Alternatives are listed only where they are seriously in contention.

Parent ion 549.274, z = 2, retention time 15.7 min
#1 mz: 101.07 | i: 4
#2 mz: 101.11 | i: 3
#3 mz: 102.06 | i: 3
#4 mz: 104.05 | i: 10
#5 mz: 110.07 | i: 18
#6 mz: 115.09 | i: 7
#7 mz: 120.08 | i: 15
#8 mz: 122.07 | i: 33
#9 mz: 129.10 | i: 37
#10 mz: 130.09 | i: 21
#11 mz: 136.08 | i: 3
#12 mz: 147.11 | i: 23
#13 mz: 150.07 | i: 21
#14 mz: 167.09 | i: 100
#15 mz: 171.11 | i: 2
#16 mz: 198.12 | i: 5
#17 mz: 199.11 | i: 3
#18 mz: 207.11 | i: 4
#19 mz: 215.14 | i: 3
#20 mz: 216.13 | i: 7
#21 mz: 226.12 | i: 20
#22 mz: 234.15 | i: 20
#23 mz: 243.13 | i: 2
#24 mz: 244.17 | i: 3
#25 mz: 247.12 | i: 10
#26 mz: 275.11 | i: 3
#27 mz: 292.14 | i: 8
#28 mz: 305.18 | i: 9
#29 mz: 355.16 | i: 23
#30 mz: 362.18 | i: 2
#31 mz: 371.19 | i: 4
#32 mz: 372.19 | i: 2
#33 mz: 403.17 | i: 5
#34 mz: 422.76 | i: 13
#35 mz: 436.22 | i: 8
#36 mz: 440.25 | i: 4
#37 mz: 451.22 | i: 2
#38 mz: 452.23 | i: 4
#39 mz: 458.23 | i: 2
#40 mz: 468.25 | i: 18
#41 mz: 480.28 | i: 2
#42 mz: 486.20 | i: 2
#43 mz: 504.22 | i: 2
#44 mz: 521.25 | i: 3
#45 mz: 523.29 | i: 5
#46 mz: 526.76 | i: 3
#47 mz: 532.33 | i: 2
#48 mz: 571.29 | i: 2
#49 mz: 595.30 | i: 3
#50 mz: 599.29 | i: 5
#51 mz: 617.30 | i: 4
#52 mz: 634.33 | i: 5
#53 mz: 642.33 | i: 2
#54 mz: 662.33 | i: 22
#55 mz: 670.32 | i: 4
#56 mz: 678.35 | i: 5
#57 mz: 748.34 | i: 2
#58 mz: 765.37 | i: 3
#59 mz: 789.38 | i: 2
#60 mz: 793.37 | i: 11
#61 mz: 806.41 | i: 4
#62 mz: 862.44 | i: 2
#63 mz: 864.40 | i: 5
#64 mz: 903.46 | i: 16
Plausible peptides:
1) [Carbamidomethyl]-HPQELMASK 0.75
2) H[Carbamidomethyl]PQELMASK 0.15
The doubt is over which residue is modified.
Precursor neutral mass: 1096.533 Da
Marked peaks for the leading candidate: y1 147.11 | y2 234.15 | y3 305.18 | y4 436.22 | y6 678.35 | y7 806.41 | y8 903.46 | y8++ 452.23 | b2 292.14 | b5 662.33 | b6 793.37 | b7 864.40 | y1-H2O 129.10 | y1-NH3 130.09 | y2-H2O 216.13 | y7-NH3 789.38 | b3-NH3 403.17 | a1 167.09 | a5 634.33 | a6 765.37 | internal PQ-CO 198.12 | internal EL-CO 215.14 | internal PQ 226.12 | internal EL 243.13 | internal PQE 355.16 | internal QEL 371.19 | internal PQEL 468.25 | internal PQELM 599.29 | internal PQELMA 670.32 | Imm-Q 101.07 | Imm-K 101.11 | Imm-E 102.06 | Imm-M 104.05 | Imm-H 110.07

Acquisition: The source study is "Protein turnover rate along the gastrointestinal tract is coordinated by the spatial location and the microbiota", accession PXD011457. The sample material stems from Mus musculus. The study measures protein turnover and expression of intestinal epithelial cell proteins in mice by in vivo stable isotope labelling over time. Five intestinal segments are compared, and germ-free mice are compared with conventionally raised mice. The digest was prepared with trypsin. Fragmentation by HCD.